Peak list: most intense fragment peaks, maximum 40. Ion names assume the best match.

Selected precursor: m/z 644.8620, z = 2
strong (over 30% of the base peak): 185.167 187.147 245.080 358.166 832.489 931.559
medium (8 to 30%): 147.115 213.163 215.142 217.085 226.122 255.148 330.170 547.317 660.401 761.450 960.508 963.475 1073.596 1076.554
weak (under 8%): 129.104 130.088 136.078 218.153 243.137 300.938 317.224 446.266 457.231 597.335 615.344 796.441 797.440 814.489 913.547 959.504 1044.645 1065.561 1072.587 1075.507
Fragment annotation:
b(2): 245.080
y(8): 832.489
b(3): 358.166
y(9): 931.559
internal-TL-CO: 187.147
internal-IV-CO: 185.167
a(2): 217.085
y(7): 761.450
internal-TL: 215.142
internal-IV: 213.163
y(5): 547.317
a(3): 330.170
y(1): 147.115
y(6): 660.401
b(4): 457.231
y(10): 1044.645
y(1)-H2O: 129.104
y(2): 218.153
y(3): 317.224
y(4): 446.266
internal-EI: 243.137
y(9)-H2O: 913.547
y(1)-NH3: 130.088
Peptide: DEIVATLTEVAK
Conf.: very strong
Other possibilities: none found
Modified residues: none | Formula: C56H97N13O21 | Calculated monoisotopic mass: 1287.6922 Da | Mass error: +13.4 ppm | Explained intensity: 81% | Neutral mass: 1287.709 Da | Stretches of unproven order: D1-E2

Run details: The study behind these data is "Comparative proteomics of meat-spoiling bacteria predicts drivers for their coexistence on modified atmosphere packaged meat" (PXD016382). Conditions of this sample: material: bacterial cells; medium: meat simulation medium; time: exponential growth phase. The proteins had been digested by trypsin. Instrument and fragmentation method: Q Exactive HF-X, HCD.